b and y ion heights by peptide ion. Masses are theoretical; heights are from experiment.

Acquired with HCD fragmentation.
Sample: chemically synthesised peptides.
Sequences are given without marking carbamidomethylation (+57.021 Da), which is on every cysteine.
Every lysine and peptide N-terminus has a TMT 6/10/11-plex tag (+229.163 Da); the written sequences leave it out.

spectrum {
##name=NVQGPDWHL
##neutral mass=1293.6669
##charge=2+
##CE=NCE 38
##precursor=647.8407
m/e | abundance | annotation
:--- | :--- | :---
269.161 | 62 | y2
344.213 | 22 | b1
443.282 | 28 | b2
455.240 | 11 | y3
571.340 | 39 | b3
582.293 | 5 | b8++
628.362 | 24 | b4
667.320 | 2 | y5
724.341 | 3 | y6
840.441 | 100 | b6
1026.521 | 20 | b7
}

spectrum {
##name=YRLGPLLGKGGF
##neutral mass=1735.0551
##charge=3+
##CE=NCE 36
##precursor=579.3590
m/e | abundance | annotation
:--- | :--- | :---
166.086 | 22 | y1
223.108 | 3 | y2
275.171 | 11 | b2++
280.129 | 4 | y3
360.224 | 4 | b4++
404.250 | 5 | y6++
408.750 | 6 | b5++
465.292 | 14 | b6++
509.318 | 5 | y8++
521.834 | 8 | b7++
549.335 | 6 | b2
550.345 | 5 | b8++
637.387 | 15 | y4
662.419 | 6 | b3
672.422 | 5 | y11++
694.409 | 100 | y5
719.440 | 4 | b4
728.974 | 5 | b9++
807.493 | 52 | y6
920.577 | 14 | y7
929.577 | 12 | b6
1017.629 | 10 | y8
1042.661 | 9 | b7
1074.651 | 9 | y9
1099.682 | 9 | b8
1187.735 | 5 | y10
}

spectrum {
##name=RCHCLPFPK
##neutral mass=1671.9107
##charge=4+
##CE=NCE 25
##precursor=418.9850
m/e | abundance | annotation
:--- | :--- | :---
237.168 | 31 | y2++
281.802 | 4 | b4+++
319.497 | 12 | b5+++
342.184 | 1 | b3++
351.848 | 2 | b6+++
376.276 | 18 | y1
422.199 | 21 | b4++
473.328 | 74 | y2
478.741 | 100 | b5++
527.268 | 7 | b6++
600.802 | 22 | b7++
620.397 | 1 | y3
}

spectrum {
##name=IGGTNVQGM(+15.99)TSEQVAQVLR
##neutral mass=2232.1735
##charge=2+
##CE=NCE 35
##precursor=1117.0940
m/e | abundance | annotation
:--- | :--- | :---
175.119 | 54 | y1
288.203 | 12 | y2
343.254 | 96 | b1
387.271 | 12 | y3
400.276 | 33 | b2
457.297 | 33 | b3
515.330 | 12 | y4
558.345 | 29 | b4
586.367 | 33 | y5
672.388 | 100 | b5
685.436 | 12 | y6
771.456 | 75 | b6
813.494 | 54 | y7
899.515 | 83 | b7
942.537 | 29 | y8
956.536 | 33 | b8
1029.569 | 92 | y9
1103.572 | 8 | b9
1130.616 | 38 | y10
1204.619 | 4 | b10
1334.673 | 4 | y12
1420.694 | 4 | b12
1462.732 | 4 | y13
1548.753 | 8 | b13
1647.821 | 4 | b14
1890.934 | 8 | y18
}

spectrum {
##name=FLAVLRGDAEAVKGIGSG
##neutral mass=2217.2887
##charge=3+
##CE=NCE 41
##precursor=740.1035
m/e | abundance | annotation
:--- | :--- | :---
377.239 | 59 | b1
465.310 | 17 | b6++
490.323 | 33 | b2
551.335 | 99 | b8++
561.360 | 72 | b3
651.374 | 34 | b10++
660.428 | 100 | b4
686.893 | 29 | b11++
747.456 | 35 | y6
773.512 | 23 | b5
829.475 | 14 | y15++
846.525 | 18 | y7
864.994 | 46 | y16++
917.562 | 25 | y8
921.536 | 29 | y17++
1046.604 | 11 | y9
1101.662 | 10 | b8
1117.641 | 27 | y10
1289.690 | 12 | y12
1301.741 | 16 | b10
}

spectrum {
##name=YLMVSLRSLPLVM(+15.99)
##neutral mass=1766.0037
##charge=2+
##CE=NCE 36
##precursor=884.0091
m/e | abundance | annotation
:--- | :--- | :---
166.053 | 23 | y1
265.122 | 28 | y2
393.234 | 79 | b1
475.258 | 21 | y4
506.318 | 56 | b2
546.826 | 20 | b7++
590.341 | 22 | b8++
637.358 | 48 | b3
646.884 | 34 | b9++
695.410 | 34 | b10++
736.427 | 34 | b4
751.952 | 100 | b11++
801.486 | 84 | b12++
823.459 | 21 | b5
831.476 | 9 | y7
936.543 | 11 | b6
1130.660 | 6 | y10
1292.760 | 11 | b9
1374.785 | 6 | y12
}

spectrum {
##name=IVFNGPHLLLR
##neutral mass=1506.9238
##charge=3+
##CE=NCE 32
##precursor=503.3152
m/e | abundance | annotation
:--- | :--- | :---
175.119 | 32 | y1
288.203 | 11 | y2
326.219 | 27 | y5++
343.254 | 21 | b1
374.745 | 33 | y6++
401.287 | 46 | y3
403.256 | 31 | y7++
442.323 | 60 | b2
460.277 | 7 | y8++
497.787 | 55 | b7++
514.371 | 100 | y4
533.811 | 10 | y9++
554.329 | 18 | b8++
583.346 | 15 | y10++
589.391 | 50 | b3
610.871 | 19 | b9++
651.430 | 59 | y5
667.413 | 8 | b10++
703.434 | 34 | b4
748.483 | 33 | y6
760.456 | 83 | b5
805.504 | 35 | y7
919.547 | 23 | y8
1066.616 | 13 | y9
1165.684 | 7 | y10
}